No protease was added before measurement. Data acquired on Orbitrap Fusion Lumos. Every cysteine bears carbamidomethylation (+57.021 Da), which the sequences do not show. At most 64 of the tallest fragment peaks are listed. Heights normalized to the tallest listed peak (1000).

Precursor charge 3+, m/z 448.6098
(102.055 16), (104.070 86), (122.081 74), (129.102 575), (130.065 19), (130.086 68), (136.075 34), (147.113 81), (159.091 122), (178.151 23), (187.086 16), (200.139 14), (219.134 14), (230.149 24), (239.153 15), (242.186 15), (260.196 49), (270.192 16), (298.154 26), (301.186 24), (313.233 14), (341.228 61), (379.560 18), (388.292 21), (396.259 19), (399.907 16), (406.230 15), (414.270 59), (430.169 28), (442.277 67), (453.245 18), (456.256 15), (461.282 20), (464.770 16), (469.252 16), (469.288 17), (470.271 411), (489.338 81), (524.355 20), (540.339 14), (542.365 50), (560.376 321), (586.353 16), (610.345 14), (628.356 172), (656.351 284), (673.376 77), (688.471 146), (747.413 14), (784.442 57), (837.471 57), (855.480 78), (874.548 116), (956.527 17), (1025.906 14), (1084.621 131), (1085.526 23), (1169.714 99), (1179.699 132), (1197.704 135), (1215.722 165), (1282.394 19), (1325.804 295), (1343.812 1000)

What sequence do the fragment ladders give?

The 3+ precursor at m/z 448.6098 corresponds to a neutral mass of 1342.808 Da.

The y ladder begins at 19.018 (water plus a proton) and is read from the C-terminus:
y1 147.113: +128.095 = K
y2 260.196: +113.083 = L/I
y3 388.292: +128.096 = K
y4 489.338: +101.046 = T
y5 560.376: +71.038 = A
y6 688.471: +128.095 = K
y7 874.548: +186.077 = W
Step from the last y ion to MH+: 469.27 = a gap, left open

b ladder as read from the N-terminus, with a proton (1.007) as the base:
b2 270.192: +269.185 = a mass that would fit L/I + R
b3 341.228: +71.036 = A
b4 470.271: +129.043 = E
b5 656.351: +186.080 = W
b6 784.442: +128.091 = K
b7 855.480: +71.038 = A
b8 956.527: +101.047 = T
b9 1084.621: +128.094 = K
b10 1197.704: +113.083 = L/I
Difference between MH+ less water and the last b ion: 128.10 = K

The steps fix <gap 269.185>AEWKATKLK, where a mass stands for residues that they leave open. Mass does not tell L from I, so L stands for either.

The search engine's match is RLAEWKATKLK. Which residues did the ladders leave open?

269.185: RL, 269.185 by calculation
The peptide's calculated mass is 1342.809 Da.

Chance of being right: 0.99
Fragment matches: 147.113 = y1 +K, 260.196 = y2 +L, 388.292 = y3 +K, 489.338 = y4 +T, 560.376 = y5 +A, 688.471 = y6 +K, 874.548 = y7 +W, 270.192 = b2 +RL, 341.228 = b3 +A, 470.271 = b4 +E, 656.351 = b5 +W, 784.442 = b6 +K, 855.480 = b7 +A, 956.527 = b8 +T, 1084.621 = b9 +K, 1197.704 = b10 +L, 129.102 = y1-H2O, 130.086 = y1-NH3, 242.186 = y2-H2O, 542.365 = y5-H2O, 453.245 = b4-NH3, 837.471 = b7-H2O, 1179.699 = b10-H2O, 313.233 = a3, 442.277 = a4, 628.356 = a5, 1169.714 = a10, 1343.812 = prec, 200.139 = int(KA), 230.149 = int(TK), 301.186 = int(KAT), 414.270 = int(ATKL), 102.055 = imm(E), 159.091 = imm(W)